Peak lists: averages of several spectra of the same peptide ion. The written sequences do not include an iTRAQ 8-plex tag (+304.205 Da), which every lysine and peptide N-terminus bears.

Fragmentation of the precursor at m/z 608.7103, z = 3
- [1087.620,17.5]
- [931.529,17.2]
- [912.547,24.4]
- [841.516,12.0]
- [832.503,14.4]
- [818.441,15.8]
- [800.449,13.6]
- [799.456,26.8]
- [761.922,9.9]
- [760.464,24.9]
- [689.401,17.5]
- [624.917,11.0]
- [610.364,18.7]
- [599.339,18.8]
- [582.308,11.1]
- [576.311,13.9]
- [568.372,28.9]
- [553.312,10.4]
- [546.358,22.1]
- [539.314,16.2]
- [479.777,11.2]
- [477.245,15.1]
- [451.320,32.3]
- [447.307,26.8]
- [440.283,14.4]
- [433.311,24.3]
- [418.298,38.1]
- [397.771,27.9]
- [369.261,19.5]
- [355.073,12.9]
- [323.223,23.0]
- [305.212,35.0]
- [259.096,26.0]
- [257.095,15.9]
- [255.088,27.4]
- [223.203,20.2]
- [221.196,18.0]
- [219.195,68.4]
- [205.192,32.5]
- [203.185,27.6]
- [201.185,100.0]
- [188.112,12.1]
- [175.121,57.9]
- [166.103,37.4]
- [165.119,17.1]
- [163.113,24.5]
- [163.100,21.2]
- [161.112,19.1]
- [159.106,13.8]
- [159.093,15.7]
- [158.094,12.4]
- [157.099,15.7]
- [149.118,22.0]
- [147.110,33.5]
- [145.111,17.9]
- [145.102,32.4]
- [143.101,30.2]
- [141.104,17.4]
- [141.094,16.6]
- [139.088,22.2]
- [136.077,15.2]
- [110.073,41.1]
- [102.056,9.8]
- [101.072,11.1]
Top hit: KGVIEIVSGASR 99%
PTMs: only the fixed ones | Monoisotopic mass: 1823.1090 Da | Share of listed intensity explained: 22% | Cleavages seen: 8 of 11
Fragment assignments: 175.121 = y1; 477.245 = y5; 576.311 = y6; 689.401 = y7; 818.441 = y8; 931.529 = y9; 1087.620 = y11; 369.261 = b1^2; 397.771 = b2^2; 447.307 = b3^2; 568.372 = b5^2; 624.917 = b6^2; 158.094 = y1-NH3; 102.056 = imm E; 305.212 = cleaved tag

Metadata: The biological source of the sample is Escherichia coli. Fragmentation method: HCD.